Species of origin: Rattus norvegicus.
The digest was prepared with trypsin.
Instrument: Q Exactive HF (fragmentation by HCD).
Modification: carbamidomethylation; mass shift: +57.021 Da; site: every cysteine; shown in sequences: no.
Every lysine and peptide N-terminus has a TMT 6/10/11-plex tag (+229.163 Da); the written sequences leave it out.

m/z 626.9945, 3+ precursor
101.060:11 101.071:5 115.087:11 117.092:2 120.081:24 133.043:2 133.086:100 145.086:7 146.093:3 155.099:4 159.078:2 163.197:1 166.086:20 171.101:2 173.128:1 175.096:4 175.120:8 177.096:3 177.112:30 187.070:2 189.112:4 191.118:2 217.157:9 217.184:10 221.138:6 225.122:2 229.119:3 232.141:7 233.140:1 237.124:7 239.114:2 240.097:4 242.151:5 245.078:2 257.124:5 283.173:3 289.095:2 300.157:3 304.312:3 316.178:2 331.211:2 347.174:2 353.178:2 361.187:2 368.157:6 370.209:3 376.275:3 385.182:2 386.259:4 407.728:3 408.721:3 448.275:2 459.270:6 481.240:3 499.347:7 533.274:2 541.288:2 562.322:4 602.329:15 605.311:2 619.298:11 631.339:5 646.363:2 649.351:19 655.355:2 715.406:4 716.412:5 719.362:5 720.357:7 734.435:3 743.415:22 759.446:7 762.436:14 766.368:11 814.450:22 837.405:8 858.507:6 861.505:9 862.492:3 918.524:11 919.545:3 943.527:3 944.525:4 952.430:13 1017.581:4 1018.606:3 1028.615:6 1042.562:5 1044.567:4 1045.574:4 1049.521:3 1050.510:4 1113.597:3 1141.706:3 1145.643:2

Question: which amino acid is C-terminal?
Arginine (R).

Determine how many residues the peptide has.
A total of 15 residues.

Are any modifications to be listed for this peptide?
No modifications to list.

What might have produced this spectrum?
GVLEDALDAFCQVGR (firm, 99%)

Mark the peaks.
  101.071 Imm-Q
  120.081 Imm-F
  133.043 Imm-C(cam)
  175.120 y1
  232.141 y2
  300.157 DAL internal
  331.211 y3
  386.259 b2
  459.270 y4
  499.347 b3
  619.298 y5
  743.415 b5
  766.368 y6
  814.450 b6
  837.405 y7
  952.430 y8
  1042.562 b8
  1113.597 b9

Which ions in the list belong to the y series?
y1, y2, y3, y4, y5, y6, y7 and y8.

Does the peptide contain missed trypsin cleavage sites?
No, none.